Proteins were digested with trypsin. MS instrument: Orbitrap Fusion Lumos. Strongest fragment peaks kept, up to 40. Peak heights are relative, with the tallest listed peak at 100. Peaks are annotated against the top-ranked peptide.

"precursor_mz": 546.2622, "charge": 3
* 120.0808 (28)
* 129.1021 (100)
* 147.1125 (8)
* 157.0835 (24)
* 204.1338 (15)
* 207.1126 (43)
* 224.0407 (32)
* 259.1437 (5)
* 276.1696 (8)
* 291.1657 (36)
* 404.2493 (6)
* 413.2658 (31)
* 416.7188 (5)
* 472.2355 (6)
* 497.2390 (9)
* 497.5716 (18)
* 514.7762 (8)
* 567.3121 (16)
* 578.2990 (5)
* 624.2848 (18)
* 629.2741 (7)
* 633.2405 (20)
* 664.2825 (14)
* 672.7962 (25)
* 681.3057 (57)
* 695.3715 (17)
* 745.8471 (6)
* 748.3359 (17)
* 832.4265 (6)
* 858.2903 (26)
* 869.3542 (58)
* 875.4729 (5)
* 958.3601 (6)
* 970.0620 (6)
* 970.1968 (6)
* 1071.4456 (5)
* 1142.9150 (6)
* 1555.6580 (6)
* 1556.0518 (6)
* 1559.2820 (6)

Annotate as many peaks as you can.
147.1125: y1 +K; 204.1338: y2 +G; 291.1657: y3 +S; 404.2493: y4 +I; 567.3121: y5 +Y; 695.3715: y6 +Q; 832.4265: y7 +H; 416.7188: y7++; 624.2848: y11++; 681.3057: y12++ +N; 497.2390: y13+++ +K; 276.1696: b2 +FK; 129.1021: y1-H2O; 472.2355: y8-H2O++; 672.7962: y12-NH3++; 259.1437: b2-NH3; 120.0808: imm. F

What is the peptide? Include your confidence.
- FKNGNDEHQYISGK (0.99)